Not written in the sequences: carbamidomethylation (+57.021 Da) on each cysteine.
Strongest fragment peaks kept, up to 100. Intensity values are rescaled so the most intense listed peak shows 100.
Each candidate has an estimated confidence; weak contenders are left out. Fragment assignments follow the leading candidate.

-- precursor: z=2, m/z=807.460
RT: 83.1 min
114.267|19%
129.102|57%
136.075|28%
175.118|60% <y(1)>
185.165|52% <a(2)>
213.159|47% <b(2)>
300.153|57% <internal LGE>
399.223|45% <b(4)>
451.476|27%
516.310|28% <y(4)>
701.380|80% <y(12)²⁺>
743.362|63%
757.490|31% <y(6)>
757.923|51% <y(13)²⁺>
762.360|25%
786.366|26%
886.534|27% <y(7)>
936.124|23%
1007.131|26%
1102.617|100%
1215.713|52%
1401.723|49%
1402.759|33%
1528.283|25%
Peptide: VLGEISEEKLEIVR
Estimated confidence: 99%
Chemical formula: C71H124N18O24
Intensity explained: 46%
Bond coverage: 7 of 13
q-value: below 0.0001
From protein: GMP synthase [glutamine-hydrolyzing] (guaA, A0ABN3Z535)
Residues: 400-413
Species: Bacillus atrophaeus
Observed mass: 1612.905 Da
Order taken from the database: G3-E4, I5-E7, K9-L10, E11-V13

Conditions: Sample from Bacillus atrophaeus ATCC 9372. The sample: strain: ATCC 9372; material: spores; extract: SDS-PAGE single band, trypsin digest. Cleaved with trypsin. For these measurements the instrument was Q Exactive HF.